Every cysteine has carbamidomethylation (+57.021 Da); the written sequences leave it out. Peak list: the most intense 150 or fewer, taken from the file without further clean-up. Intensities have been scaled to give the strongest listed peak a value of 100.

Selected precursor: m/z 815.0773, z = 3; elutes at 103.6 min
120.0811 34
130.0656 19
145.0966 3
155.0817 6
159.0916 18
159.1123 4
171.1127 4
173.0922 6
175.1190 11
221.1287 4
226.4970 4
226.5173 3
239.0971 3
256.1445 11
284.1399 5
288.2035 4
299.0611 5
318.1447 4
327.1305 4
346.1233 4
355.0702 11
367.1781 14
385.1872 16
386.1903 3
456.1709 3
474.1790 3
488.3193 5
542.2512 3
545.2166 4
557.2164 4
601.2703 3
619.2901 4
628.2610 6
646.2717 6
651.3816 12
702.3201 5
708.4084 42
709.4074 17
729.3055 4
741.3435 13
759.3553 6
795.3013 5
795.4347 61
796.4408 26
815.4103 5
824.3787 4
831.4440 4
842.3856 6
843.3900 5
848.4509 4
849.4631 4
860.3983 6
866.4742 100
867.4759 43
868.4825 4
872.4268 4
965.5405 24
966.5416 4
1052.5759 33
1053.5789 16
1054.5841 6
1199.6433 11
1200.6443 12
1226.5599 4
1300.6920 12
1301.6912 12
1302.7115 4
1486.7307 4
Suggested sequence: ATEDQTITPWTFSVASGYSLLR (almost certain, 99%)
Mods: none | Precursor mass error: +1.4 ppm | Neutral mass: 2442.210 Da | Order not fixed by the main ion series: A1-T2, E3-Q5, P9-W10, S19-L20
Labelled peaks: [(120.0811, "immonium F"), (145.0966, "a2"), (155.0817, "b2-18"), (159.0916, "immonium W"), (171.1127, "int(VA)"), (173.0922, "b2"), (175.1190, "y1"), (256.1445, "int(PW-28)"), (284.1399, "int(PW)"), (288.2035, "y2"), (346.1233, "int(TED)"), (367.1781, "int(TPW-18)"), (385.1872, "int(TPW)"), (386.1903, "int(TPW) isotope"), (488.3193, "y4"), (545.2166, "b5"), (619.2901, "int(PWTFS)"), (628.2610, "b6-18"), (646.2717, "b6"), (651.3816, "y5"), (708.4084, "y6"), (709.4074, "y6 isotope"), (741.3435, "b7-18"), (759.3553, "b7"), (795.4347, "y7"), (796.4408, "y7 isotope"), (842.3856, "b8-18"), (843.3900, "b8-18 isotope"), (860.3983, "b8"), (866.4742, "y8"), (867.4759, "y8 isotope"), (868.4825, "y8 2nd isotope"), (965.5405, "y9"), (966.5416, "y9 isotope"), (1052.5759, "y10"), (1053.5789, "y10 isotope"), (1054.5841, "y10 2nd isotope"), (1199.6433, "y11"), (1200.6443, "y11 isotope"), (1226.5599, "b11-18"), (1300.6920, "y12"), (1301.6912, "y12 isotope")]

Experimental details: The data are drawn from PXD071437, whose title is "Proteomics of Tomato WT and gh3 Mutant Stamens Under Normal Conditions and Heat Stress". In terms of species, the sample is from Solanum lycopersicum. Recorded for this sample: strain: Micro-Tom; material: stamens from 10 mm floral buds. Digestion: trypsin. These spectra were measured on Q Exactive.